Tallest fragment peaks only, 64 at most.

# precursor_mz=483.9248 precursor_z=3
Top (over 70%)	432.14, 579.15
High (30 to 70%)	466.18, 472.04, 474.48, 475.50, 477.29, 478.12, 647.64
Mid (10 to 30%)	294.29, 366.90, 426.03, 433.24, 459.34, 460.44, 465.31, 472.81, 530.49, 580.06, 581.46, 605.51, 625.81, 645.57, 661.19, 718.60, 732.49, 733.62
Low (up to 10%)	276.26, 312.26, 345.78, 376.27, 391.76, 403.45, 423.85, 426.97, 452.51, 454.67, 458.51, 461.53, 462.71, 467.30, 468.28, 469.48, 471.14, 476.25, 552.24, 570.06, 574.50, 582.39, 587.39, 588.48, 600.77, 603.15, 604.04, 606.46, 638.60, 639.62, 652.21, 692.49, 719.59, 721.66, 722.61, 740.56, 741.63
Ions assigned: 276.26 (b3-H2O+), 294.29 (b3+ or y2-H2O+), 312.26 (y2+), 366.90 (y6++), 403.45 (b8++), 432.14 (y11+++), 459.34 (y3+), 530.49 (y4+ or y9++), 570.06 (b11++ or y10-H2O++), 579.15 (y10++), 605.51 (b6+), 606.46 (b6+ M+1), 638.60 (b12++ or y11-H2O++), 645.57 (y5+), 647.64 (y11++), 718.60 (b7+), 732.49 (y6+), 733.62 (y6+ M+1)
Ranking:
#1 GVHPTIISDAFHR (very strong, 99%)
Precursor mass error: +0.1 ppm | Backbone bonds with an ion: 7 of 12 | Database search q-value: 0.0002 | Precursor neutral mass: 1448.753 Da | Residues whose order the peaks leave open: G1-V2, P4-I6, D9-A10, H12-R13

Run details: The analysed material came from Selaginella moellendorffii. Conditions of this sample: run type: fraction series; material: green tissue; extract: native protein extract, size exclusion chromatography; fraction: SEC fraction 12. For digestion, trypsin was used. Instrument = Orbitrap Fusion Lumos. Expect fragment mass errors of up to 0.5 m/z.